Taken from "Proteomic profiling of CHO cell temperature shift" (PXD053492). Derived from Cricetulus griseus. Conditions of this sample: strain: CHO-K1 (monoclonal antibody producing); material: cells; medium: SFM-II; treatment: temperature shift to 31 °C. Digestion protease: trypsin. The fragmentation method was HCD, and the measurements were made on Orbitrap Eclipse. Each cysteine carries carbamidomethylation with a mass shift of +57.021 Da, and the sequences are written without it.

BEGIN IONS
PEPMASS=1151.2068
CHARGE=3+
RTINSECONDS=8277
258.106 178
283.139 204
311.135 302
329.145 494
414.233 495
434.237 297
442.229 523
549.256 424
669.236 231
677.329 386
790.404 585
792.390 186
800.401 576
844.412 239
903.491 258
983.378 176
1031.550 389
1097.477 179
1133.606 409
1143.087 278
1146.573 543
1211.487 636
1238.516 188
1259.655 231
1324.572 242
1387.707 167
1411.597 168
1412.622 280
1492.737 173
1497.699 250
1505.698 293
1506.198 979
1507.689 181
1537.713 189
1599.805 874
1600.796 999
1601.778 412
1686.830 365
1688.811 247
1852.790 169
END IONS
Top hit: EGAALPPEDDDQWLDLSPDQLDQLLQDTTGR
Posterior probability: 99%
Modifications: none
Molecular formula: C147H227N39O57
Theoretical neutral mass: 3450.6063 Da
Bonds covered: 15 of 30
Protein: Ecdysoneless cell cycle regulator (Ecd, G3I2P4)
Protein positions: 403-433
Protein's organism: Cricetulus griseus
Measured neutral mass: 3450.599 Da
Peak identities:
258.106: b3+
311.135: b4-H2O+
329.145: b4+
414.233: a5+
434.237: y4+
442.229: b5+
549.256: y5+
669.236: int(PPEDDD)
677.329: y6+
790.404: y7+
800.401: y14++
903.491: y8+
1031.550: y9+
1146.573: y10+
1238.516: b12+
1259.655: y11+
1387.707: y12+
1505.698: y26++
1506.198: y26++ 13C
1599.805: y14+
1600.796: y14+ 13C
1686.830: y15+
1852.790: b17+